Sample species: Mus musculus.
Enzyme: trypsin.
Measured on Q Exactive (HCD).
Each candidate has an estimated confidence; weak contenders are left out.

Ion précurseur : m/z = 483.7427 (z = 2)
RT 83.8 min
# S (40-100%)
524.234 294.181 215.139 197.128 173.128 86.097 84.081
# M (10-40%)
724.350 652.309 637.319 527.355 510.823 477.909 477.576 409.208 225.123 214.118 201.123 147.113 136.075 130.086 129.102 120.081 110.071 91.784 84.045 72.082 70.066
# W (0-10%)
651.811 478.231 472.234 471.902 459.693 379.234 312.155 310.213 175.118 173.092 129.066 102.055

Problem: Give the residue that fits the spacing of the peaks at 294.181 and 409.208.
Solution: Here the gap is 115.027, a match for aspartate (D) with its residue mass of 115.027.

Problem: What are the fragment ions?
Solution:
m/z 147.113: y1
m/z 294.181: y2
m/z 409.208: y3
m/z 524.234: y4
m/z 637.319: y5
m/z 724.350: y6
m/z 129.102: y1-H2O
m/z 130.086: y1-NH3
m/z 225.123: b2-H2O
m/z 312.155: b3-H2O
m/z 102.055: a1
m/z 215.139: a2
m/z 173.128: LS-CO internal
m/z 201.123: LS internal
m/z 84.045: Imm-E-H2O
m/z 84.081: Imm-K-NH3
m/z 86.097: Imm-L/I
m/z 120.081: Imm-F

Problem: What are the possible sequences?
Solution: {"ELSLDDFK": 0.99}

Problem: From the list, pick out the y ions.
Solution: y1, y2, y3, y4, y5 and y6.